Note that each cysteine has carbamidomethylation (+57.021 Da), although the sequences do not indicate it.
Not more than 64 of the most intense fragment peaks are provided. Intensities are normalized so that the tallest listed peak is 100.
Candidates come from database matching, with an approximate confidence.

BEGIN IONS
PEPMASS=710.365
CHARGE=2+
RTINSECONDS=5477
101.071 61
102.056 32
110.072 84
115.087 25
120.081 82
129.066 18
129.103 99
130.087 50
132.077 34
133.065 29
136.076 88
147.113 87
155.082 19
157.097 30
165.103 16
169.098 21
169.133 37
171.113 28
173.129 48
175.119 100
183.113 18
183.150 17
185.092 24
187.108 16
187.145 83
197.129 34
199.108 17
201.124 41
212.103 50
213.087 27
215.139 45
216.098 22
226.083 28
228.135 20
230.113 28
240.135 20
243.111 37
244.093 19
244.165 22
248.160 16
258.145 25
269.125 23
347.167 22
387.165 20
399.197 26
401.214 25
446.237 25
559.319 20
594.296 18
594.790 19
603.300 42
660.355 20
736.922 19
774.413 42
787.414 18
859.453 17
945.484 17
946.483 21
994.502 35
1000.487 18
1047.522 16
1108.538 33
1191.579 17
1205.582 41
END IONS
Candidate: TLPNGYNTLVGDR [very high, 99%]
Formula: C61H98N18O21 | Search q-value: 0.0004 | Protein: Multidrug resistance protein pgp-1 (pgp-1, P34712)
Ion assignments: 175.119: y1, 347.167: y3, 446.237: y4, 559.319: y5, 774.413: y7, 994.502: y9, 1108.538: y10, 1205.582: y11, 603.300: y11++, 215.139: b2, 594.296: y11-H2O++, 594.790: y11-NH3++, 197.129: b2-H2O, 187.145: a2, 269.125: internal PNG, 136.076: Y immonium

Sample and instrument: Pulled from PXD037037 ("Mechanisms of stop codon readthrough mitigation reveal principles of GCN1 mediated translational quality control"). Species listed for the study: Caenorhabditis elegans and Homo sapiens. Digestion was done with trypsin. Acquisition details: instrument Q Exactive HF, fragmentation HCD.